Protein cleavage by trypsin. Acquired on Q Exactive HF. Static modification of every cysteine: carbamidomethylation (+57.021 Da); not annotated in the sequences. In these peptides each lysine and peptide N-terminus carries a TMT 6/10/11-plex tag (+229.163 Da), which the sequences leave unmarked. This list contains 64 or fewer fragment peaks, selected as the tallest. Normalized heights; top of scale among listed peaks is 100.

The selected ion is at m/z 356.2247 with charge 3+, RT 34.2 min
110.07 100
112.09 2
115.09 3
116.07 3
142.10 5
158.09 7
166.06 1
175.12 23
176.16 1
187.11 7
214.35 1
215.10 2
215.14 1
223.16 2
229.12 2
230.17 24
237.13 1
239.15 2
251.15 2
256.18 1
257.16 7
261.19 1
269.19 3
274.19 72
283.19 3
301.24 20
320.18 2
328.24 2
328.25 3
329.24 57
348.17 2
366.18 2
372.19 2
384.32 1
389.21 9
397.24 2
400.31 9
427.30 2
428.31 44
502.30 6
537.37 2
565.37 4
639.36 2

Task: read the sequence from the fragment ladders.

Neutral mass 1065.652 Da (precursor m/z 356.2247, 3+).

Series: y; read from: C-terminus; start: water plus a proton (19.018):
y1 175.12: +156.10 = R
y2 274.19: +99.07 = V
y3 389.21: +115.02 = D
y4 502.30: +113.09 = L/I
y5 639.36: +137.06 = H
MH+ exceeds the last y ion by 427.30, corresponding to maybe V + V, after taking off the terminal +229.16

Stepping through the b ions from the N-terminus, beginning from a proton (1.007):
b1 329.24: +328.23 = V with the terminal +229.16
b2 428.31: +99.07 = V
b3 565.37: +137.06 = H

We match the spectrum to VVHLDVR, calculated mass 1065.650 Da. Note that the steps do not separate L from I.

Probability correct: 0.99
Fragment ions:
m/z 110.07: imm. H
m/z 112.09: imm. R-NH3
m/z 158.09: y1-NH3
m/z 175.12: y1
m/z 187.11: int DV-CO
m/z 215.10: int DV
m/z 223.16: int HL-CO
m/z 229.12: int LD
m/z 230.17: tag ion
m/z 237.13: int VH
m/z 251.15: int HL
m/z 256.18: y2-H2O
m/z 257.16: y2-NH3
m/z 274.19: y2
m/z 283.19: b3^2+
m/z 301.24: a1
m/z 320.18: y5^2+
m/z 329.24: b1
m/z 366.18: int HLD
m/z 372.19: y3-NH3
m/z 389.21: y3
m/z 397.24: b5^2+
m/z 400.31: a2
m/z 428.31: b2
m/z 502.30: y4
m/z 537.37: a3
m/z 565.37: b3
m/z 639.36: y5